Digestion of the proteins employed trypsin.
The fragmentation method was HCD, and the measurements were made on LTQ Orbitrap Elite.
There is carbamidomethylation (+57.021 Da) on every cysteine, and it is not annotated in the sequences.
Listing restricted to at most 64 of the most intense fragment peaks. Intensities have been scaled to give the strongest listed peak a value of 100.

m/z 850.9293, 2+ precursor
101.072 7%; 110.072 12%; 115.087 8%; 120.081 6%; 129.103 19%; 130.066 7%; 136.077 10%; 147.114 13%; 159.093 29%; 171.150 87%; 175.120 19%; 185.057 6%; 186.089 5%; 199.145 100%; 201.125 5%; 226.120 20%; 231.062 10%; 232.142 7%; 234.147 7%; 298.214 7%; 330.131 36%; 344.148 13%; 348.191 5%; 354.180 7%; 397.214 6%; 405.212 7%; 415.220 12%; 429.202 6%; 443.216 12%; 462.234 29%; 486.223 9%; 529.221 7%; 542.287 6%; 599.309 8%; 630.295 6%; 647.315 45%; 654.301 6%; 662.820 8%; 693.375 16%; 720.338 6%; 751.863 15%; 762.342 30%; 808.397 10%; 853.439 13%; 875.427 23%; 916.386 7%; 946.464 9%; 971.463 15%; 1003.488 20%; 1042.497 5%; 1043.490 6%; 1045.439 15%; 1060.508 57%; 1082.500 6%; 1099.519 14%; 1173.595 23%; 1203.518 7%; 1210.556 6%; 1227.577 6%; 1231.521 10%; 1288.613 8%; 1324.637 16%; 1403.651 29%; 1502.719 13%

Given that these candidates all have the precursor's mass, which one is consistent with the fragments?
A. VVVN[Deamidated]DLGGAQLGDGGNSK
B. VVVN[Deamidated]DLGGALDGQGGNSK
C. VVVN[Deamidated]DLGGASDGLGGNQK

B. A count of matched b and y ions gives 16 for A, 18 for B and 12 for C.

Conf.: confident, 99%
Marked peaks:
  101.072 immonium Q
  129.103 y1-H2O+
  147.114 y1+
  171.150 a2+
  186.089 int GQ
  199.145 b2+
  231.062 int N[Deamidated]D
  234.147 y2+
  298.214 b3+
  330.131 int VN[Deamidated]D
  344.148 int N[Deamidated]DL
  348.191 y3+
  405.212 y4+
  429.202 int VVN[Deamidated]D
  443.216 int VN[Deamidated]DL
  462.234 y5+
  630.295 y7-NH3+
  647.315 y7+
  751.863 y16++
  762.342 y8+
  875.427 y9+
  946.464 y10+
  1003.488 y11+
  1042.497 y12-H2O+
  1043.490 y12-NH3+
  1060.508 y12+
  1173.595 y13+
  1288.613 y14+
  1403.651 y15+
  1502.719 y16+